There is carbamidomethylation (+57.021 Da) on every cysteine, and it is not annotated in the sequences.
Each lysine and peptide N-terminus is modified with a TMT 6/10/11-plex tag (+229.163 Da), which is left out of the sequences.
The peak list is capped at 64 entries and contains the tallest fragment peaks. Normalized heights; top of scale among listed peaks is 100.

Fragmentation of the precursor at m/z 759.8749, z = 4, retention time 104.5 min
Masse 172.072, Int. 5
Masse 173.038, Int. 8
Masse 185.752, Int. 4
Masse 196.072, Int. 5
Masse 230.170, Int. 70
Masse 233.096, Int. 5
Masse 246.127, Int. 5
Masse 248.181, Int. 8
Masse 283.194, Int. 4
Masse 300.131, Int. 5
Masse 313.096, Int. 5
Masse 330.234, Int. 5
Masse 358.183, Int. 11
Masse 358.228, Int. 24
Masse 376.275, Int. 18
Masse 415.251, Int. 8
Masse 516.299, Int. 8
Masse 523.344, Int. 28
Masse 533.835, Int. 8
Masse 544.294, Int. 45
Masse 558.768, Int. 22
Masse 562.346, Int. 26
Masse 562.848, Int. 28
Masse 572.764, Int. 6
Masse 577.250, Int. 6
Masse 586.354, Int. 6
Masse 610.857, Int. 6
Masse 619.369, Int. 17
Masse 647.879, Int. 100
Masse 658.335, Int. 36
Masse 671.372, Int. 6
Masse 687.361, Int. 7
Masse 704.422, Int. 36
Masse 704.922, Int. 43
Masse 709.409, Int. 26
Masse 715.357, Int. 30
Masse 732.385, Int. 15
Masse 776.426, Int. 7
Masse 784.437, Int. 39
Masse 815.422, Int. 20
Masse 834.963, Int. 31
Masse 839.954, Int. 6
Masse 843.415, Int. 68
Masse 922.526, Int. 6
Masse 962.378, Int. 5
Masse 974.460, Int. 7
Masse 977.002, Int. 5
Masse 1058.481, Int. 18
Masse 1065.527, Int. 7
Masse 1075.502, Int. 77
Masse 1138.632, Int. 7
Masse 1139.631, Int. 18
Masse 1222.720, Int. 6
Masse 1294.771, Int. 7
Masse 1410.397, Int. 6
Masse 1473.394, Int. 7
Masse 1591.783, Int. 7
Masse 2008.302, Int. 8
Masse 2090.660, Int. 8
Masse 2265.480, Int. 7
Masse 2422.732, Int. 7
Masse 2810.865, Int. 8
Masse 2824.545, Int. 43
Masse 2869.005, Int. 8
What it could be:
- QGENGQMM(ox)SCTCLGNGKGEFK, probability 0.80
- QGENGQM(ox)MSCTCLGNGKGEFK, probability 0.05
From protein: Fibronectin (FN1, P02751)
Protein positions: 2358-2378
Fragment ions (first sequence): 376.275 [y1]; 523.344 [y2]; 709.409 [y4]; 533.835 [y5++]; 562.346 [y6++]; 619.369 [y7++]; 647.879 [y8++]; 704.422 [y9++]; 784.437 [y10++]; 834.963 [y11++]; 358.228 [b1]; 415.251 [b2]; 544.294 [b3]; 658.335 [b4]; 715.357 [b5]; 843.415 [b6]; 974.460 [b7]; 610.857 [y7-NH3++]; 330.234 [a1]; 516.299 [a3]; 687.361 [a5]; 815.422 [a6]; 172.072 [int NG]; 300.131 [int NGQ]; 586.354 [int GNGK]; 230.170 [whole tag]; 562.848 [y6++ iso1]; 704.922 [y9++ iso1]

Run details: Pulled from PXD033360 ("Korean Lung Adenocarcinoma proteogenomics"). The material is from Homo sapiens. The sample: material: lung tissue; clinical group: never-smoker lung adenocarcinoma without EGFR or ALK alteration; extract: tryptic peptides, high-pH reversed-phase fraction, global proteome; fraction: 21. For digestion, trypsin was used. Mass spectrometer: Q Exactive. Fragmentation method: HCD.